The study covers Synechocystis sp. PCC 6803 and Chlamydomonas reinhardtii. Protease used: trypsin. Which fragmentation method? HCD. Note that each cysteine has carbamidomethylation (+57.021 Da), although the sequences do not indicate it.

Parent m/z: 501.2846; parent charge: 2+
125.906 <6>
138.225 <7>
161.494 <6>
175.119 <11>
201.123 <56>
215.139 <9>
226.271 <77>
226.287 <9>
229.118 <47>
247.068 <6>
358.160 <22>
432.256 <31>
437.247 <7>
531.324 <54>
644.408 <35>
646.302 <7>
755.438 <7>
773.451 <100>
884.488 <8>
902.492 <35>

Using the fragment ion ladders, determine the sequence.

The precursor is at m/z 501.2846, its charge is 2+, and its neutral mass is 1000.555 Da.

Reading from the C-terminal end, the y series starts at water plus a proton (19.018):
y1 175.119: +156.101 = R
y? 432.256: +257.137 = a gap that could be E + K, or R + T
y? 531.324: +99.068 = V
y? 644.408: +113.084 = L/I
y? 773.451: +129.043 = E
y? 902.492: +129.041 = E
Between the last y ion and the whole peptide (MH+): 99.07 = V

Series: b; read from: N-terminus; start: a proton (1.007):
b2 229.118: +228.111 = a gap that could be D + L/I, or E + V, or M + P
b3 358.160: +129.042 = E

What the steps support is VEELV[257.137 Da]R; they leave the rest open. L stands for leucine or isoleucine, which have the same mass.

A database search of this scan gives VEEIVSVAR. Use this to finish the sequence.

257.137 = SVA (calculated 257.138)
The whole peptide comes to 1000.555 Da, against 1000.555 measured.

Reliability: 0.99
Marked peaks: y7 at 773.45 | a2 at 201.12 | y5 at 531.32 | b2 at 229.12 | y6 at 644.41 | y8 at 902.49 | y4 at 432.26 | b3 at 358.16 | y1 at 175.12 | y8-H2O at 884.49 | y7-H2O at 755.44